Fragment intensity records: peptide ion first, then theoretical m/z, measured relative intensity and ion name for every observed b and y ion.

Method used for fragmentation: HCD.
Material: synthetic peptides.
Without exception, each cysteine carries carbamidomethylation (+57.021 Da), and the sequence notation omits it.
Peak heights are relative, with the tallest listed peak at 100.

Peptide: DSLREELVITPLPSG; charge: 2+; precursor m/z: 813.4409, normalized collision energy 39
	(163.071,6%) [y2]
	(260.124,100%) [y3]
	(373.208,3%) [y4]
	(422.214,1%) [b7 2+]
	(470.261,3%) [y5]
	(472.251,3%) [b4]
	(571.309,2%) [y6]
	(578.814,2%) [b10 2+]
	(601.294,1%) [b5]
	(730.337,10%) [b6]
	(843.421,15%) [b7]
	(942.489,23%) [b8]
	(1055.573,8%) [b9]
	(1156.621,7%) [b10]
	(1253.674,1%) [b11]
	(1366.758,3%) [b12]

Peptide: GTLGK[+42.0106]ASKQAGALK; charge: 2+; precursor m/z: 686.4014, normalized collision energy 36
	(147.113,39%) [y1]
	(159.076,11%) [b2]
	(260.197,29%) [y2]
	(272.160,3%) [b3]
	(329.182,10%) [b4]
	(331.234,10%) [y3]
	(388.255,22%) [y4]
	(437.261,3%) [y9 2+]
	(459.293,24%) [y5]
	(499.287,8%) [b5]
	(522.314,25%) [y10 2+]
	(550.825,52%) [y11 2+]
	(556.807,3%) [b12 2+]
	(570.325,15%) [b6]
	(587.351,18%) [y6]
	(607.367,37%) [y12 2+]
	(657.357,3%) [b7]
	(657.891,4%) [y13 2+]
	(715.446,21%) [y7]
	(785.452,7%) [b8]
	(802.478,60%) [y8]
	(873.515,100%) [y9]
	(913.510,9%) [b9]
	(984.547,3%) [b10]
	(1041.569,2%) [b11]
	(1043.621,20%) [y10]
	(1100.642,61%) [y11]
	(1112.606,14%) [b12]
	(1213.726,8%) [y12]
	(1225.690,3%) [b13]

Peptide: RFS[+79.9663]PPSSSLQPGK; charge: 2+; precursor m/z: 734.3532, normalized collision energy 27
	(147.113,6%) [y1]
	(204.134,4%) [y2]
	(301.187,100%) [y3]
	(304.177,8%) [b2]
	(429.246,3%) [y4]
	(471.175,12%) [b3]
	(542.330,1%) [y5]
	(629.362,1%) [y6]
	(632.790,1%) [b11 2+]
	(752.313,1%) [b6]
	(839.345,1%) [b7]
	(900.479,1%) [y9]
	(926.377,3%) [b8]
	(997.531,59%) [y10]
	(1039.461,7%) [b9]
	(1164.530,2%) [y11]
	(1167.519,61%) [b10]
	(1321.594,2%) [b12]

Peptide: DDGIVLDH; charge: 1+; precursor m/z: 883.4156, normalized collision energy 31
	(156.077,100%) [y1]
	(231.061,10%) [b2]
	(271.104,98%) [y2]
	(288.083,88%) [b3]
	(384.188,91%) [y3]
	(401.167,94%) [b4]
	(483.256,45%) [y4]
	(500.235,34%) [b5]
	(613.319,9%) [b6]
	(653.362,13%) [y6]
	(728.346,7%) [b7]
	(768.389,7%) [y7]

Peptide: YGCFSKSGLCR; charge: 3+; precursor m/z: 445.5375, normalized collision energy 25
	(175.119,3%) [y1]
	(221.092,8%) [b2]
	(296.647,1%) [y5 2+]
	(335.150,3%) [y2]
	(360.695,1%) [y6 2+]
	(381.123,5%) [b3]
	(404.211,7%) [y7 2+]
	(448.234,2%) [y3]
	(477.745,19%) [y8 2+]
	(505.255,6%) [y4]
	(557.760,32%) [y9 2+]
	(586.271,100%) [y10 2+]
	(592.287,17%) [y5]
	(720.382,4%) [y6]
	(807.414,5%) [y7]
	(954.483,2%) [y8]

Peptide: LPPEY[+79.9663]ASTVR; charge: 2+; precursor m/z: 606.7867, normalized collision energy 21
	(175.119,2%) [y1]
	(211.144,27%) [b2]
	(501.718,45%) [y8 2+]
	(533.304,1%) [y5]
	(550.245,100%) [y9 2+]
	(776.334,2%) [y6]
	(905.376,2%) [y7]
	(1002.429,72%) [y8]

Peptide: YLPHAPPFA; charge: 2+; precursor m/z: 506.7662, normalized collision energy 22
	(237.123,3%) [y2]
	(277.155,36%) [b2]
	(334.176,7%) [y3]
	(340.182,9%) [b6 2+]
	(368.692,5%) [y7 2+]
	(388.708,37%) [b7 2+]
	(431.229,18%) [y4]
	(462.242,21%) [b8 2+]
	(502.266,4%) [y5]
	(511.266,2%) [b4]
	(582.303,11%) [b5]
	(679.356,11%) [b6]
	(736.378,100%) [y7]
	(776.409,4%) [b7]
	(849.462,2%) [y8]
	(923.477,12%) [b8]

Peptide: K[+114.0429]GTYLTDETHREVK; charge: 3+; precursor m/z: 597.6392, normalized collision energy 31
	(147.113,23%) [y1]
	(246.181,21%) [y2]
	(300.167,13%) [b2]
	(385.219,11%) [y6 2+]
	(401.214,7%) [b3]
	(449.741,25%) [y7 2+]
	(507.254,9%) [y8 2+]
	(531.325,7%) [y4]
	(557.778,16%) [y9 2+]
	(564.278,9%) [b4]
	(614.320,21%) [y10 2+]
	(668.384,16%) [y5]
	(677.362,9%) [b5]
	(695.852,31%) [y11 2+]
	(746.376,55%) [y12 2+]
	(769.432,13%) [y6]
	(773.368,17%) [b12 2+]
	(774.886,100%) [y13 2+]
	(822.902,9%) [b13 2+]
	(893.436,7%) [b7]
	(898.474,11%) [y7]
	(1013.501,10%) [y8]
	(1114.549,11%) [y9]

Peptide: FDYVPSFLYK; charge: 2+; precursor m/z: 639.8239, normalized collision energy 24
	(147.113,1%) [y1]
	(263.103,29%) [b2]
	(310.176,2%) [y2]
	(377.710,5%) [y6 2+]
	(423.260,1%) [y3]
	(426.166,57%) [b3]
	(525.234,10%) [b4]
	(657.361,2%) [y5]
	(754.413,100%) [y6]
	(853.482,13%) [y7]
	(1016.545,19%) [y8]
	(1131.572,5%) [y9]

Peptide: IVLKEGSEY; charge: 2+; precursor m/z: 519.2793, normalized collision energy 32
	(182.081,36%) [y1]
	(213.160,39%) [b2]
	(311.124,2%) [y2]
	(326.244,2%) [b3]
	(583.381,2%) [b5]
	(584.220,10%) [y5]
	(640.403,1%) [b6]
	(712.315,26%) [y6]
	(727.435,2%) [b7]
	(825.399,100%) [y7]
	(856.477,5%) [b8]
	(924.467,24%) [y8]

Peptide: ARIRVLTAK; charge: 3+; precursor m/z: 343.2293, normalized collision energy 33
	(147.113,69%) [y1]
	(218.150,18%) [y2]
	(228.146,16%) [b2]
	(249.169,89%) [b4 2+]
	(298.703,33%) [b5 2+]
	(319.198,13%) [y3]
	(355.245,53%) [b6 2+]
	(400.771,5%) [y7 2+]
	(405.769,100%) [b7 2+]
	(432.282,11%) [y4]
	(441.288,22%) [b8 2+]
	(497.331,5%) [b4]
	(709.483,7%) [b6]
	(810.531,16%) [b7]

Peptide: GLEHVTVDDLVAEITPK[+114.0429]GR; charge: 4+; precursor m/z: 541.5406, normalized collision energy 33
	(171.113,14%) [b2]
	(175.119,4%) [y1]
	(232.140,4%) [y2]
	(286.169,35%) [y4 2+]
	(300.155,14%) [b3]
	(319.169,4%) [b6 2+]
	(336.693,9%) [y5 2+]
	(426.217,2%) [b8 2+]
	(437.214,7%) [b4]
	(474.278,6%) [y3]
	(483.730,6%) [b9 2+]
	(493.275,5%) [y8 2+]
	(536.283,17%) [b5]
	(540.272,6%) [b10 2+]
	(542.809,2%) [y9 2+]
	(571.331,100%) [y4]
	(589.806,2%) [b11 2+]
	(637.330,22%) [b6]
	(672.379,60%) [y5]
	(736.399,10%) [b7]
	(785.463,32%) [y6]
	(851.426,9%) [b8]
	(914.505,15%) [y7]
	(966.453,41%) [b9]
	(985.543,25%) [y8]
	(1079.537,21%) [b10]
	(1084.611,3%) [y9]
	(1178.605,3%) [b11]